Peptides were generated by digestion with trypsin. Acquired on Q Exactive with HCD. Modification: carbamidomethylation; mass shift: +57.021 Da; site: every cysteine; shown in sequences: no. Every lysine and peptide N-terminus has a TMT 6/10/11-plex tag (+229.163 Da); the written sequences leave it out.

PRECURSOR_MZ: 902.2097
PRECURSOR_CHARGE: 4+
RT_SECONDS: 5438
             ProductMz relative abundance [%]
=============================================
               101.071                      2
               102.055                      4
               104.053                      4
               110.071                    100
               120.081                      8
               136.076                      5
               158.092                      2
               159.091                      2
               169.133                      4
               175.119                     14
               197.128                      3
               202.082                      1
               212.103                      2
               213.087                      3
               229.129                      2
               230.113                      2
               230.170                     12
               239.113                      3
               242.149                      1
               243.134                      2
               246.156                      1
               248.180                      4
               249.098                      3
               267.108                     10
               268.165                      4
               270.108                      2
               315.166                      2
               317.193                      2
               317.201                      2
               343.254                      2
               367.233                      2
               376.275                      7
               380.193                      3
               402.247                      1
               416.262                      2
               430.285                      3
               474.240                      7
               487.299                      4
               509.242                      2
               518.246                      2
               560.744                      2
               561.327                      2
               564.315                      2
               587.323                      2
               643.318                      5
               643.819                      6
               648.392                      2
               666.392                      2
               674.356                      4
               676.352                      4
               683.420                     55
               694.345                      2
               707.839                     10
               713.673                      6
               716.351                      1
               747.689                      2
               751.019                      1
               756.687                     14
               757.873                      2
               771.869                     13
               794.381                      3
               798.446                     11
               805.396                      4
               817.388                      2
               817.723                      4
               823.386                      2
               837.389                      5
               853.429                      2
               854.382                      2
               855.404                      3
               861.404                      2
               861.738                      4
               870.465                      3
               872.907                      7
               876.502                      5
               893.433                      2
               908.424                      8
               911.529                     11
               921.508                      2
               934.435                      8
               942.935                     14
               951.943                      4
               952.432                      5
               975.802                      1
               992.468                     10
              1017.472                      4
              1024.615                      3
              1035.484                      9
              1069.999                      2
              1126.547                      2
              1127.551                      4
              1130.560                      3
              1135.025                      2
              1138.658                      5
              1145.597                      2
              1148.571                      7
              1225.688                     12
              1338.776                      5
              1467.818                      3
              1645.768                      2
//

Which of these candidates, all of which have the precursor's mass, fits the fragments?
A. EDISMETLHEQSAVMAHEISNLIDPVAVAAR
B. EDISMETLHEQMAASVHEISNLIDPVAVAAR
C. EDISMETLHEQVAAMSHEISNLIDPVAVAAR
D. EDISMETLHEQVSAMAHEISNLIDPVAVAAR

B; EDISMETLHEQMAASVHEISNLIDPVAVAAR. How many b and y ions does each candidate match? 29 for A, 33 for B, 29 for C and 29 for D.

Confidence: 99%
Fragment ions: Imm-H 110.071, y7 683.420, y1 175.119, b15-H2O++ 942.935, b18+++ 756.687, b11++ 771.869, intact tag 230.170, y12 1225.688, y8 798.446, y9 911.529, b16-H2O++ 992.468, b10++ 707.839, int(HE) 267.108, b7 1035.484, b14++ 908.424, b6 934.435, b2 474.240, b13++ 872.907, b8 1148.571, b9++ isotope 643.819, b17+++ 713.673, b12++ 837.389, y13 1338.776, b9++ 643.318, y11 1138.658, Imm-E 102.055, Imm-M 104.053, int(PVA) 268.165, b7-H2O 1017.472, b15++ 951.943, b5 805.396, b4 674.356, b21+++ isotope 861.738, int(PV-CO) 169.133, y5 487.299, int(HE-CO) 239.113, int(DP) 213.087, y10 1024.615, b19+++ 794.381, b8-H2O 1130.560, int(PV) 197.128, y14 1467.818, int(HE-H2O) 249.098, int(LHE) 380.193, y3 317.193, b3 587.323, y4 416.262, b20+++ 823.386, int(AAS-H2O) 212.103, b21+++ 861.404, y1-NH3 158.092, Imm-Q 101.071, y7-NH3 666.392, int(PVAV) 367.233, y2-NH3 229.129, int(AAS) 230.113, int(EI) 243.134, int(ISN) 315.166, b17++ 1069.999, int(AVA) 242.149, int(SN) 202.082, y2 246.156